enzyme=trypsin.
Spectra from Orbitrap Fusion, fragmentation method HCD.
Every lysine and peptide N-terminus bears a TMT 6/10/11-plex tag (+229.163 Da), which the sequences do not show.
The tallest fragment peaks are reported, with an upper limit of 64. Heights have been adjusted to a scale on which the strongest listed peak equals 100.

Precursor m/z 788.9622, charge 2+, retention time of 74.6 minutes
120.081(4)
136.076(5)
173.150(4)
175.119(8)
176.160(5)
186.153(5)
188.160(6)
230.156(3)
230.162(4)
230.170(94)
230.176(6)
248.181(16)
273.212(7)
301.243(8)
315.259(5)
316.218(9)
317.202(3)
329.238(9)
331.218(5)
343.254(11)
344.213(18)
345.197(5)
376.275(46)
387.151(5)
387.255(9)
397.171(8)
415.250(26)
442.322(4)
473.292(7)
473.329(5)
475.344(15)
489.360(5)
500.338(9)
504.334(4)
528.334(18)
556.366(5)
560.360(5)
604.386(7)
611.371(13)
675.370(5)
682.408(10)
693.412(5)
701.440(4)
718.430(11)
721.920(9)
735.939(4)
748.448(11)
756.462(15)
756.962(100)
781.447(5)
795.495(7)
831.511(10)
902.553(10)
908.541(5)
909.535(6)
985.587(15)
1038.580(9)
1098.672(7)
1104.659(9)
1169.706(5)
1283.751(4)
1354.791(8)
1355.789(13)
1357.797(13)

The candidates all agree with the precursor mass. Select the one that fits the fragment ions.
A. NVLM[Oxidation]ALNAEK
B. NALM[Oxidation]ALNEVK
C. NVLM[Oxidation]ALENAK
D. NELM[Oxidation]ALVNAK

B (NALM[Oxidation]ALNEVK).

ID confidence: secure
Peak labels: prec-CH4SO++ 756.962 | intact tag 230.170 | y1+ 376.275 | b2+ 415.250 | b1+ 344.213 | b3+ 528.334 | y7-CH4SO+ 985.587 | y2+ 475.344 | b4-CH4SO+ 611.371 | y4+ 718.430 | b5-CH4SO+ 682.408 | y5+ 831.511 | y6+ 902.553 | a1+ 316.218 | a3+ 500.338 | a2+ 387.255 | b8-CH4SO+ 1038.580 | b6-CH4SO+ 795.495 | y3+ 604.386 | y8-CH4SO+ 1098.672 | b7-CH4SO+ 909.535 | b4+ 675.370 | y9-CH4SO+ 1169.706